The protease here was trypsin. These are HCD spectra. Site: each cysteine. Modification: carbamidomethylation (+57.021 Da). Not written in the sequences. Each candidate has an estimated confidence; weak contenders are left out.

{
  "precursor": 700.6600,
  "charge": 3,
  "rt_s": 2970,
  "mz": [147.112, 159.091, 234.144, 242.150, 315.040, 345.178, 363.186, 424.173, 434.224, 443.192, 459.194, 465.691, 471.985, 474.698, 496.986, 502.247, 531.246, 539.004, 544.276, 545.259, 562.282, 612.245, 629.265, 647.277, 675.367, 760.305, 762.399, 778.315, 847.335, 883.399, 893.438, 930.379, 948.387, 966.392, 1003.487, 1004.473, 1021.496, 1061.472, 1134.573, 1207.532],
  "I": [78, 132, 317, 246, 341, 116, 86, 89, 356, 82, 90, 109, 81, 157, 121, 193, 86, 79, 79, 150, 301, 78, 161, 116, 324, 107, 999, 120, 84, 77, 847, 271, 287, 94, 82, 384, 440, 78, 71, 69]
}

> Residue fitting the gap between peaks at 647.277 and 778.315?
The residue mass of methionine (M) is 131.040, which matches the gap of 131.038.

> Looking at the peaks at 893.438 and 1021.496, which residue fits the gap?
The gap is 128.058, which matches glutamine (Q), residue mass 128.059.

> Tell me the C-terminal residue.
K, that is, lysine.

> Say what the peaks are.
762.399: y7, 893.438: y8, 1021.496: y9, 1004.473: y9-NH3, 434.224: y4, 675.367: y6, 234.144: y2, 562.282: y5, 948.387: b9-H2O, 242.150: internal LQ, 502.247: y9-H2O 2+, 629.265: b6-H2O, 545.259: y5-NH3, 159.091: imm. W, 778.315: b7, 647.277: b6, 345.178: y3-H2O, 760.305: b7-H2O, 966.392: b9, 459.194: b4, 363.186: y3, 847.335: b8-H2O, 1003.487: y9-H2O, 544.276: y5-H2O, 147.112: y1, 1061.472: b10-H2O, 1134.573: y10, 1207.532: b11

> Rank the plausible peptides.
{"WGSQSTMSTLQMSLQAESK": "high, 98%"}

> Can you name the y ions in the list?
y1, y2, y3, y4, y5, y6, y7, y8, y9 and y10.

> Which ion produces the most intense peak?
mz=762.399; ion=y7; description=the last 7 residues (SLQAESK), charge 1+

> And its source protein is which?
C-type lectin domain family 14 member A (CLEC14A, Q86T13), residues 349 to 367.